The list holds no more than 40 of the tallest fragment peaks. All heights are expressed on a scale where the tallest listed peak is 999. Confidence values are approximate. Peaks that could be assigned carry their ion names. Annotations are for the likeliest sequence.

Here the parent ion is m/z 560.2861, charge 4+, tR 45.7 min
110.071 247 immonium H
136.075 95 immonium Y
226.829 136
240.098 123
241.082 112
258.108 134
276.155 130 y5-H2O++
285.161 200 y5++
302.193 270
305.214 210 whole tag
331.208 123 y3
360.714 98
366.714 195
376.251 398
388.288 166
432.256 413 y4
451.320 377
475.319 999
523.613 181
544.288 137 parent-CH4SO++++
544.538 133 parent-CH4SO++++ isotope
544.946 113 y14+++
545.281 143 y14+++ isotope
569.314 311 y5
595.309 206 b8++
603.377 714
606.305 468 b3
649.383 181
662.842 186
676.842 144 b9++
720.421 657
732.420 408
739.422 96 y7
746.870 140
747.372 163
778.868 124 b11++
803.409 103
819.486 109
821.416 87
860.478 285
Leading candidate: [+304.2071]-GEDLREQGYM[+15.9949]GLHTVGR (high)
Molecular formula: C88[13C]7H153N27[15N]2O31S; Calculated monoisotopic mass: 2237.1184 Da; Mass error: -1.4 ppm; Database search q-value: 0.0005

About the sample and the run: Peptides were generated by digestion with trypsin. The spectra were recorded on Orbitrap Fusion Lumos.